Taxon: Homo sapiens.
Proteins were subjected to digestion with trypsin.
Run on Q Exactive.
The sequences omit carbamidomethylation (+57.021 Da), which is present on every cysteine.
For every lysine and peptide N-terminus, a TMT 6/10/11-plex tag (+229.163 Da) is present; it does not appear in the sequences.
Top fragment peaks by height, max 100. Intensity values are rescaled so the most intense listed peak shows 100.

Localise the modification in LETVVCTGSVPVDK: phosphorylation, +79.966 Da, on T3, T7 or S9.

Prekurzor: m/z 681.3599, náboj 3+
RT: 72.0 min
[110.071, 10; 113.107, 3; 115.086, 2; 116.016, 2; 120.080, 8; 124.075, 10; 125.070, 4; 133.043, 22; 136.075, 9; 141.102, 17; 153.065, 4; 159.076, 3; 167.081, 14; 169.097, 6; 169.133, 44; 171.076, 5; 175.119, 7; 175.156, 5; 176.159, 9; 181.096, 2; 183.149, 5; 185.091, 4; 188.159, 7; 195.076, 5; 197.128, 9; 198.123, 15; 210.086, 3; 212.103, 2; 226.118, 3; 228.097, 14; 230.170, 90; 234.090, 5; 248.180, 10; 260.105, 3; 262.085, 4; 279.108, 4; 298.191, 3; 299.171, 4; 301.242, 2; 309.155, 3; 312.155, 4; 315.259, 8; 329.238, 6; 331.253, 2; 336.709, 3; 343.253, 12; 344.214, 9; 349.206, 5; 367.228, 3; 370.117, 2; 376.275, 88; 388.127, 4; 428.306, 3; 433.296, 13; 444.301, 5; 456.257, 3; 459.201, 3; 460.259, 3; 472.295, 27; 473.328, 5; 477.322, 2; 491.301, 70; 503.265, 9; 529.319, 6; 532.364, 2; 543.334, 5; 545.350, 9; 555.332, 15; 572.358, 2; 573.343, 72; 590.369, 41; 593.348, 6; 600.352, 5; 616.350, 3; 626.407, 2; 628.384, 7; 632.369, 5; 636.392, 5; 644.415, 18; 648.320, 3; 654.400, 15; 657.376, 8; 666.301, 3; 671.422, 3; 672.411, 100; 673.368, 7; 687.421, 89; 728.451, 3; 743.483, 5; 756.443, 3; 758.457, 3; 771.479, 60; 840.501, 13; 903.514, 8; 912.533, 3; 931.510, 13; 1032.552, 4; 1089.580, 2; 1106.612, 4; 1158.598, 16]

S9, not T7, is consistent with b7 at 1032.552 and b8 at 1089.580. Checked against b4 at 672.411, b5 at 771.479 and b6 at 931.510: S9 fits, no fit for T3. It is on S9, making the peptide LETVVCTGS(ph)VPVDK.

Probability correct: 98%
Peak labels: immonium C(cam) (133.043), int(TG) (159.076), int(VP-CO) (169.133), int(VP) (197.128), intact tag (230.170), int(CT-CO) (234.090), int(VC) (260.105), int(CT) (262.085), int(PVD) (312.155), a1 (315.259), b1 (343.253), y4++ (344.214), y1 (376.275), a2 (444.301), b2 (472.295), y2 (491.301), a3 (545.350), b3-H2O (555.332), y3-H2O (572.358), b3 (573.343), y3 (590.369), a4 (644.415), b4-H2O (654.400), b4 (672.411), y4 (687.421), a5 (743.483), b5 (771.479), a6 (903.514), y7-H3PO4 (912.533), b6 (931.510), b7 (1032.552), b8 (1089.580), b9-H3PO4 (1158.598)